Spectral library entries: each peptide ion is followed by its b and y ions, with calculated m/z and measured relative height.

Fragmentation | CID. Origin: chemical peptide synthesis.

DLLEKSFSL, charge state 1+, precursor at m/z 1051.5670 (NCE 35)
342.2024 16 b3
453.2344 2 y4
471.2449 46 b4
581.3293 61 y5
599.3399 17 b5
686.3719 65 b6
710.3719 31 y6
823.4560 19 y7
833.4404 100 b7
920.4724 73 b8
936.5400 43 y8

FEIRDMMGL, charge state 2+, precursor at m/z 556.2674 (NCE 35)
189.1234 31 y2
273.6554 1 b4^2
277.1183 36 b2
320.1638 13 y3
331.1689 1 b5^2
390.2024 5 b3
396.6891 2 b6^2
418.2119 6 y7^2
451.2043 5 y4
462.2093 10 b7^2
482.7332 11 y8^2
490.7201 66 b8^2
566.2313 1 y5
661.3304 6 b5
722.3324 22 y6
792.3709 31 b6
835.4164 62 y7
923.4114 100 b7
964.4590 5 y8
980.4329 35 b8

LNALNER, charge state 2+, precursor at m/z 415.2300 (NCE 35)
175.1190 7 y1
228.1343 50 b2
266.1479 1 y4^2
299.1714 26 b3
301.6665 2 y5^2
304.1616 6 y2
358.6879 4 y6^2
418.2045 2 y3
526.2984 1 b5
531.2885 34 y4
602.3256 100 y5
655.3409 1 b6
716.3686 12 y6

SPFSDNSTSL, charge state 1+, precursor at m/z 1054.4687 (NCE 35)
320.1816 2 y3
332.1605 17 b3
407.2137 3 y4
419.1925 14 b4
521.2566 12 y5
534.2195 71 b5
636.2835 9 y6
648.2624 79 b6
723.3156 48 y7
735.2944 70 b7
836.3421 60 b8
870.3840 100 y8
923.3741 69 b9
967.4367 19 y9

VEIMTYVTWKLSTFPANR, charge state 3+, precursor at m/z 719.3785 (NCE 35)
229.1183 8 b2
229.1295 8 y4^2
289.1619 1 y2
342.2024 12 b3
353.1876 2 y6^2
360.1990 2 y3
453.2456 2 y8^2
457.2518 32 y4
473.2428 4 b4
517.2931 4 y9^2
574.2905 3 b5
604.3202 20 y5
610.3328 8 y10^2
626.3257 22 b10^2
660.8566 16 y11^2
682.8678 13 b11^2
705.3679 19 y6
710.3908 71 y12^2
726.3838 2 b12^2
737.3538 6 b6
776.9077 5 b13^2
791.9225 30 y13^2
792.3999 30 y7
836.4222 7 b7
842.4463 28 y14^2
850.4418 4 b14^2
898.9682 5 b15^2
905.4839 11 y8
907.9666 41 y15^2
934.4868 2 b16^2
937.4699 5 b8
964.5085 100 y16^2
991.5082 3 b17^2
1029.0299 11 y17^2
1033.5789 1 y9
1123.5492 4 b9
1219.6582 1 y10
1251.6442 3 b10
1320.7059 1 y11
1364.7283 2 b11
1419.7743 1 y12
1451.7603 1 b12
1552.8080 1 b13
1699.8763 1 b14

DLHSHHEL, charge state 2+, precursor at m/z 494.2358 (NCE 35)
227.1082 1 b4^2
229.1183 1 b2
261.1445 3 y2
311.6508 1 y5^2
364.1672 18 b6^2
366.1772 23 b3
380.1803 69 y6^2
398.2034 19 y3
428.6884 100 b7^2
436.7223 60 y7^2
453.2092 10 b4
535.2623 5 y4
590.2681 8 b5
622.2944 31 y5
727.3270 16 b6
759.3533 5 y6
856.3696 1 b7